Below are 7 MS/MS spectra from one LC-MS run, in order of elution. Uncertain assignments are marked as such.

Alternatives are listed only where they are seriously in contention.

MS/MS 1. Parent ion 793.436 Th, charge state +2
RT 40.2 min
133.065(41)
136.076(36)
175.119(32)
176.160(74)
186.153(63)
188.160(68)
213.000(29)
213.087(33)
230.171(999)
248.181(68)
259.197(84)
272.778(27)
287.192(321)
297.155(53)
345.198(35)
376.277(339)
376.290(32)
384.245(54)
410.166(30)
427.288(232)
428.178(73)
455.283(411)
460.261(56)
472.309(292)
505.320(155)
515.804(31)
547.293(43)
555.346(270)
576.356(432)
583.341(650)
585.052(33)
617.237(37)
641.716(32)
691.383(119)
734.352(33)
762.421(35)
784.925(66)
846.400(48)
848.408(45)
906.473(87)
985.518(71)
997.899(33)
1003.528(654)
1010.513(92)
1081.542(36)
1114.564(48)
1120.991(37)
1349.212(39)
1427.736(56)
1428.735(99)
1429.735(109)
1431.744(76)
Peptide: (tmt)-GPAQPGSADAEK(tmt)
Chance of being right: 0.99
Elemental formula: C62[13C]8H114N16[15N]2O23
Monoisotopic mass: 1584.8513 Da
Measured neutral mass: 1584.857 Da
Peak labels:
133.065(41) "?"
136.076(36) "?"
175.119(32) "?"
176.160(74) "?"
186.153(63) "?"
188.160(68) "?"
213.000(29) "?"
213.087(33) "?"
230.171(999) "whole tag"
248.181(68) "?"
259.197(84) "a1+"
272.778(27) "?"
287.192(321) "b1+"
297.155(53) "int(PAQ)"
345.198(35) "?"
376.277(339) "y1+"
376.290(32) "?"
384.245(54) "b2+"
410.166(30) "?"
427.288(232) "a3+"
428.178(73) "int(PGSAD)"
455.283(411) "b3+"
460.261(56) "?"
472.309(292) "?"
505.320(155) "y2+"
515.804(31) "?"
547.293(43) "?"
555.346(270) "a4+"
576.356(432) "y3+"
583.341(650) "b4+"
585.052(33) "?"
617.237(37) "?"
641.716(32) "?"
691.383(119) "y4+"
734.352(33) "?"
762.421(35) "y5+"
784.925(66) "precursor-NH3++"
846.400(48) "?"
848.408(45) "?"
906.473(87) "y7+"
985.518(71) "y8-H2O+"
997.899(33) "?"
1003.528(654) "y8+"
1010.513(92) "b9+"
1081.542(36) "b10+"
1114.564(48) "y9-NH3+"
1120.991(37) "?"
1349.212(39) "?"
1427.736(56) "?"
1428.735(99) "?"
1429.735(109) "?"
1431.744(76) "?"

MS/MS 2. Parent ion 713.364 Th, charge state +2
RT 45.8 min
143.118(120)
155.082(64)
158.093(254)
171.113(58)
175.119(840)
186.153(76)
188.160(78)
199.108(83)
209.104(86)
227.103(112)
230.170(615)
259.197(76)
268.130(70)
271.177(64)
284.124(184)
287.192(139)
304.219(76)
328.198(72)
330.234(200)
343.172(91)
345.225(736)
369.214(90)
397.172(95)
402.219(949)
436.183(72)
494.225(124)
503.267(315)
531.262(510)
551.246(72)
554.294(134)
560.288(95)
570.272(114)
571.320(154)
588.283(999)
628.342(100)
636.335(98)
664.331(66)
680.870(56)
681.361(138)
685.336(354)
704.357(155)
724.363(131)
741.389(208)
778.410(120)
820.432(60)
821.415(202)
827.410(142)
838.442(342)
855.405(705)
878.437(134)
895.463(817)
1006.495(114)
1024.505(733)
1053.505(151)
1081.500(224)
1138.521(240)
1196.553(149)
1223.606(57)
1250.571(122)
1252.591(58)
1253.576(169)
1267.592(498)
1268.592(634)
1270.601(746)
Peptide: (tmt)-GDEGPP(ox)GPEGLR
Chance of being right: 0.90
Elemental formula: C57[13C]4H97N16[15N]O22
Monoisotopic mass: 1424.7099 Da
Measured neutral mass: 1424.713 Da
Peak labels:
143.118(120) "int(GL-CO)"
155.082(64) "int(GP)"
158.093(254) "y1-NH3+"
171.113(58) "int(GL)"
175.119(840) "y1+"
186.153(76) "?"
188.160(78) "?"
199.108(83) "int(PE-CO)"
209.104(86) "?"
227.103(112) "int(PE)"
230.170(615) "whole tag"
259.197(76) "a1+"
268.130(70) "int(GPP(ox))"
271.177(64) "y2-NH3+"
284.124(184) "int(EGP)"
287.192(139) "b1+"
304.219(76) "?"
328.198(72) "y3-NH3+"
330.234(200) "?"
343.172(91) "?"
345.225(736) "y3+"
369.214(90) "?"
397.172(95) "int(EGPP(ox))"
402.219(949) "b2+"
436.183(72) "?"
494.225(124) "int(PP(ox)GPE)"
503.267(315) "a3+"
531.262(510) "b3+"
551.246(72) "int(PP(ox)GPEG)"
554.294(134) "y5-NH3+"
560.288(95) "a4+"
570.272(114) "y11++"
571.320(154) "y5+"
588.283(999) "b4+"
628.342(100) "y6+"
636.335(98) "?"
664.331(66) "?"
680.870(56) "?"
681.361(138) "?"
685.336(354) "b5+"
704.357(155) "precursor-H2O++"
724.363(131) "y7-NH3+"
741.389(208) "y7+"
778.410(120) "?"
820.432(60) "y8-H2O+"
821.415(202) "y8-NH3+"
827.410(142) "a7+"
838.442(342) "y8+"
855.405(705) "b7+"
878.437(134) "y9-NH3+"
895.463(817) "y9+"
1006.495(114) "y10-H2O+"
1024.505(733) "y10+"
1053.505(151) "a9+"
1081.500(224) "b9+"
1138.521(240) "b10+"
1196.553(149) "?"
1223.606(57) "?"
1250.571(122) "?"
1252.591(58) "?"
1253.576(169) "?"
1267.592(498) "?"
1268.592(634) "?"
1270.601(746) "?"

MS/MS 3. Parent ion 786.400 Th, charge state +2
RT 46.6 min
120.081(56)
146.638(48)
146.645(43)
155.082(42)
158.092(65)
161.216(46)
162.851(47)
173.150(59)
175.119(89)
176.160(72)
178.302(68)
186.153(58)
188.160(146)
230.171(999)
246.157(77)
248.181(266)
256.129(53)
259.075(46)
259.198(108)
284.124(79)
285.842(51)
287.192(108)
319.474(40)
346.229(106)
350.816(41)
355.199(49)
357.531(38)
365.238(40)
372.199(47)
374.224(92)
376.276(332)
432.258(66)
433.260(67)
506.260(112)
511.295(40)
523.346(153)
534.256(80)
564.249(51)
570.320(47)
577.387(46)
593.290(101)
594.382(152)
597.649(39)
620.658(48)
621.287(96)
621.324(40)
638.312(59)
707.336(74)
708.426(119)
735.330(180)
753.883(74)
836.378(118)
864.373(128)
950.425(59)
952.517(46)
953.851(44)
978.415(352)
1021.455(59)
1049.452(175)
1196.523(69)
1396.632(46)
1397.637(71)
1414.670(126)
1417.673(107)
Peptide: (tmt)-GSC(cam)SNENAFK(tmt)
Chance of being right: 0.99
Elemental formula: C60[13C]8H108N16[15N]2O22S
Monoisotopic mass: 1570.7815 Da
Measured neutral mass: 1570.785 Da
Peak labels:
120.081(56) "imm(F)"
146.638(48) "?"
146.645(43) "?"
155.082(42) "?"
158.092(65) "?"
161.216(46) "?"
162.851(47) "?"
173.150(59) "?"
175.119(89) "?"
176.160(72) "?"
178.302(68) "?"
186.153(58) "?"
188.160(146) "?"
230.171(999) "whole tag"
246.157(77) "?"
248.181(266) "?"
256.129(53) "?"
259.075(46) "?"
259.198(108) "a1+"
284.124(79) "?"
285.842(51) "?"
287.192(108) "b1+"
319.474(40) "?"
346.229(106) "a2+"
350.816(41) "?"
355.199(49) "?"
357.531(38) "?"
365.238(40) "?"
372.199(47) "?"
374.224(92) "b2+"
376.276(332) "y1+"
432.258(66) "?"
433.260(67) "?"
506.260(112) "a3+"
511.295(40) "?"
523.346(153) "y2+"
534.256(80) "b3+"
564.249(51) "?"
570.320(47) "?"
577.387(46) "?"
593.290(101) "a4+"
594.382(152) "y3+"
597.649(39) "?"
620.658(48) "?"
621.287(96) "b4+"
621.324(40) "?"
638.312(59) "?"
707.336(74) "a5+"
708.426(119) "y4+"
735.330(180) "b5+"
753.883(74) "?"
836.378(118) "a6+"
864.373(128) "b6+"
950.425(59) "a7+"
952.517(46) "?"
953.851(44) "?"
978.415(352) "b7+"
1021.455(59) "a8+"
1049.452(175) "b8+"
1196.523(69) "b9+"
1396.632(46) "?"
1397.637(71) "?"
1414.670(126) "?"
1417.673(107) "?"

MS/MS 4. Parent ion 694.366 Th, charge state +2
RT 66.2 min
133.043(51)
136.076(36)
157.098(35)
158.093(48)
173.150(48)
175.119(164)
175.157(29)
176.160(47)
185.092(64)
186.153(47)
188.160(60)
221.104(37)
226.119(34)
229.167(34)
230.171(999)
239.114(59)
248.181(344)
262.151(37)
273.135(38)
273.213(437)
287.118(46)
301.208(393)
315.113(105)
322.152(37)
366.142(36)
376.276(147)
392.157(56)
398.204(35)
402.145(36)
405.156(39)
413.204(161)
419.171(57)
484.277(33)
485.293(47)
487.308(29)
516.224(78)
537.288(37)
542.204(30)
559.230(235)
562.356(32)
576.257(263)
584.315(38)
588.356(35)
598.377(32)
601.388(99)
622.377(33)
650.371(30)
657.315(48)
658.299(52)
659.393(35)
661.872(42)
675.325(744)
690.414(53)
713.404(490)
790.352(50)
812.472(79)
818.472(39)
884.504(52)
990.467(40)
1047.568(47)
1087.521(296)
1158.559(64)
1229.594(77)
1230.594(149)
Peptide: (tmt)-APSLDVPGC(cam)SR
Chance of being right: 0.99
Elemental formula: C55[13C]4H99N16[15N]O19S
Monoisotopic mass: 1386.7128 Da
Measured neutral mass: 1386.717 Da
Peak labels:
133.043(51) "imm(C(cam))"
136.076(36) "?"
157.098(35) "int(PS-CO)"
158.093(48) "y1-NH3+"
173.150(48) "?"
175.119(164) "y1+"
175.157(29) "?"
176.160(47) "?"
185.092(64) "int(PS)"
186.153(47) "?"
188.160(60) "?"
221.104(37) "?"
226.119(34) "?"
229.167(34) "?"
230.171(999) "whole tag"
239.114(59) "?"
248.181(344) "?"
262.151(37) "y2+"
273.135(38) "?"
273.213(437) "a1+"
287.118(46) "?"
301.208(393) "b1+"
315.113(105) "int(PGC(cam))"
322.152(37) "?"
366.142(36) "?"
376.276(147) "?"
392.157(56) "?"
398.204(35) "?"
402.145(36) "int(PGC(cam)S)"
405.156(39) "y3-NH3+"
413.204(161) "int(PSLD)"
419.171(57) "?"
484.277(33) "?"
485.293(47) "b3+"
487.308(29) "?"
516.224(78) "?"
537.288(37) "?"
542.204(30) "?"
559.230(235) "y5-NH3+"
562.356(32) "?"
576.257(263) "y5+"
584.315(38) "?"
588.356(35) "?"
598.377(32) "b4+"
601.388(99) "?"
622.377(33) "?"
650.371(30) "?"
657.315(48) "y6-H2O+"
658.299(52) "y6-NH3+"
659.393(35) "?"
661.872(42) "?"
675.325(744) "y6+"
690.414(53) "?"
713.404(490) "b5+"
790.352(50) "y7+"
812.472(79) "b6+"
818.472(39) "?"
884.504(52) "?"
990.467(40) "y9+"
1047.568(47) "?"
1087.521(296) "y10+"
1158.559(64) "?"
1229.594(77) "?"
1230.594(149) "?"

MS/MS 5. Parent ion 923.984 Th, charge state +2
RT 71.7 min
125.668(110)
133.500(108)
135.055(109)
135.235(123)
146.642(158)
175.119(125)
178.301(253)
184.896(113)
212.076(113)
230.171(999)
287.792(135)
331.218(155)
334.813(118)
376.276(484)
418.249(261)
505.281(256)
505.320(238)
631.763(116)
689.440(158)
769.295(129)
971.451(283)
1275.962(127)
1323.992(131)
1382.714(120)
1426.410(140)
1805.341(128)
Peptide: (tmt)-TSSYSTDGEALEK(tmt) selected as M+1
Chance of being right: 0.99
Elemental formula: C73[13C]8H130N16[15N]2O30
Monoisotopic mass: 1844.9409 Da
Measured neutral mass: 1845.953 Da (M+1 peak)
Peak labels:
125.668(110) "?"
133.500(108) "?"
135.055(109) "?"
135.235(123) "?"
146.642(158) "?"
175.119(125) "?"
178.301(253) "?"
184.896(113) "?"
212.076(113) "?"
230.171(999) "whole tag"
287.792(135) "?"
331.218(155) "b1+"
334.813(118) "?"
376.276(484) "y1+"
418.249(261) "b2+"
505.281(256) "b3+"
505.320(238) "y2+"
631.763(116) "?"
689.440(158) "y4+"
769.295(129) "?"
971.451(283) "b7+"
1275.962(127) "?"
1323.992(131) "?"
1382.714(120) "?"
1426.410(140) "?"
1805.341(128) "?"

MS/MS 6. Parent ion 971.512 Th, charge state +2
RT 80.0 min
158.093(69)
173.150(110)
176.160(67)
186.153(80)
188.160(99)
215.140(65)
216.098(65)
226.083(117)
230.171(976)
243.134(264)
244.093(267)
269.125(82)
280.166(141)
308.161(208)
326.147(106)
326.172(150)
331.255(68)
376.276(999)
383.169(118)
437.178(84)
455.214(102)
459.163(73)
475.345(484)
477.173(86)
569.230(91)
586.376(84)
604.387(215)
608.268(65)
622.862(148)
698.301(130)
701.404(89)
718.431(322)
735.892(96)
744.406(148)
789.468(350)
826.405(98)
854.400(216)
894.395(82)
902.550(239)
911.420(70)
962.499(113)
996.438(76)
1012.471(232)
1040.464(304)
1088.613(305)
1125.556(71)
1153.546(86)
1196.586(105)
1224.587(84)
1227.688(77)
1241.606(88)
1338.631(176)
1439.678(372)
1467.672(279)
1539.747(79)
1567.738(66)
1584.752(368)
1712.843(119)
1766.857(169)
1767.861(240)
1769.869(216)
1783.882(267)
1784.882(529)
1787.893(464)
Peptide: (tmt)-QVC(cam)SGEQLANLDK(tmt) plus a sodium ion in place of a proton (+21.982 Da), site not determined
Chance of being right: 0.40
Measured neutral mass: 1941.009 Da
Peak labels:
158.093(69) "?"
173.150(110) "?"
176.160(67) "?"
186.153(80) "?"
188.160(99) "?"
215.140(65) "?"
216.098(65) "?"
226.083(117) "?"
230.171(976) "whole tag"
243.134(264) "?"
244.093(267) "?"
269.125(82) "?"
280.166(141) "?"
308.161(208) "?"
326.147(106) "?"
326.172(150) "?"
331.255(68) "?"
376.276(999) "y1+"
383.169(118) "?"
437.178(84) "?"
455.214(102) "?"
459.163(73) "?"
475.345(484) "?"
477.173(86) "?"
569.230(91) "?"
586.376(84) "y3-H2O+"
604.387(215) "y3+"
608.268(65) "?"
622.862(148) "?"
698.301(130) "?"
701.404(89) "y4-NH3+"
718.431(322) "y4+"
735.892(96) "?"
744.406(148) "?"
789.468(350) "y5+"
826.405(98) "?"
854.400(216) "?"
894.395(82) "b6-H2O+"
902.550(239) "y6+"
911.420(70) "?"
962.499(113) "precursor-H2O++"
996.438(76) "?"
1012.471(232) "a7+"
1040.464(304) "b7+"
1088.613(305) "?"
1125.556(71) "a8+"
1153.546(86) "b8+"
1196.586(105) "a9+"
1224.587(84) "b9+"
1227.688(77) "?"
1241.606(88) "?"
1338.631(176) "b10+"
1439.678(372) "?"
1467.672(279) "?"
1539.747(79) "?"
1567.738(66) "?"
1584.752(368) "?"
1712.843(119) "?"
1766.857(169) "?"
1767.861(240) "?"
1769.869(216) "?"
1783.882(267) "?"
1784.882(529) "?"
1787.893(464) "?"

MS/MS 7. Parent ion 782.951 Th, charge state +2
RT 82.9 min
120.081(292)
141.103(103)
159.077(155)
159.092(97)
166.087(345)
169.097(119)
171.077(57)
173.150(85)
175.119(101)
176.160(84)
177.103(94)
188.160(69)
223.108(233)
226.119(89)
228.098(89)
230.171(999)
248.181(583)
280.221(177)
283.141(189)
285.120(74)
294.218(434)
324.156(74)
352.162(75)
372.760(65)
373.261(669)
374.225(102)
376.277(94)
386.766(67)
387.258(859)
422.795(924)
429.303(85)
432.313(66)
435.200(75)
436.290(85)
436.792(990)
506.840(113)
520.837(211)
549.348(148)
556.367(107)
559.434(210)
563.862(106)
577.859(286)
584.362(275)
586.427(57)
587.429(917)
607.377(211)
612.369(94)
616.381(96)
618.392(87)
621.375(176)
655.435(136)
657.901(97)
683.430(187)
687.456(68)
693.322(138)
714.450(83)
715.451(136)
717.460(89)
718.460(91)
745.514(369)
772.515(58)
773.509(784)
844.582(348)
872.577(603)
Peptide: (tmt)-K(tmt)WVPAGGSTGF
Chance of being right: 0.99
Elemental formula: C68[13C]8H115N15[15N]2O18
Monoisotopic mass: 1563.8815 Da
Measured neutral mass: 1563.887 Da
Peak labels:
120.081(292) "imm(F)"
141.103(103) "?"
159.077(155) "?"
159.092(97) "imm(W)"
166.087(345) "y1+"
169.097(119) "?"
171.077(57) "?"
173.150(85) "?"
175.119(101) "?"
176.160(84) "?"
177.103(94) "?"
188.160(69) "?"
223.108(233) "y2+"
226.119(89) "int(PAG)"
228.098(89) "?"
230.171(999) "whole tag"
248.181(583) "?"
280.221(177) "?"
283.141(189) "int(PAGG)"
285.120(74) "?"
294.218(434) "?"
324.156(74) "y3+"
352.162(75) "?"
372.760(65) "?"
373.261(669) "?"
374.225(102) "?"
376.277(94) "?"
386.766(67) "?"
387.258(859) "?"
422.795(924) "?"
429.303(85) "?"
432.313(66) "?"
435.200(75) "?"
436.290(85) "?"
436.792(990) "?"
506.840(113) "?"
520.837(211) "b5++"
549.348(148) "b6++"
556.367(107) "?"
559.434(210) "a1+"
563.862(106) "?"
577.859(286) "b7++"
584.362(275) "?"
586.427(57) "?"
587.429(917) "b1+"
607.377(211) "?"
612.369(94) "b8-H2O++"
616.381(96) "?"
618.392(87) "?"
621.375(176) "b8++"
655.435(136) "?"
657.901(97) "?"
683.430(187) "?"
687.456(68) "?"
693.322(138) "y8+"
714.450(83) "?"
715.451(136) "?"
717.460(89) "?"
718.460(91) "?"
745.514(369) "a2+"
772.515(58) "?"
773.509(784) "b2+"
844.582(348) "a3+"
872.577(603) "b3+"

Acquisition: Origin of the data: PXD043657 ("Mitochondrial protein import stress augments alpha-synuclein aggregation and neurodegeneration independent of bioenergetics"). The sample derives from Mus musculus. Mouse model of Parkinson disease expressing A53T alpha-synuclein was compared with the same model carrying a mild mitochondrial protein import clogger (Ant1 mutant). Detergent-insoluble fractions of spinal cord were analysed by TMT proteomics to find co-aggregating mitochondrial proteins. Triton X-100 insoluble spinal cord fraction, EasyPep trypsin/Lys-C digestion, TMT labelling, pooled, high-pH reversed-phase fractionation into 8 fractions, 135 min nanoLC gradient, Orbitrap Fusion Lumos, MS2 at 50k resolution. Experimental condition: material: spinal cord, Triton X-100 insoluble fraction; extract: 0.5% Triton X-100 insoluble fraction. Peptides were produced with trypsin as the protease. The instrument used was Orbitrap Fusion Lumos.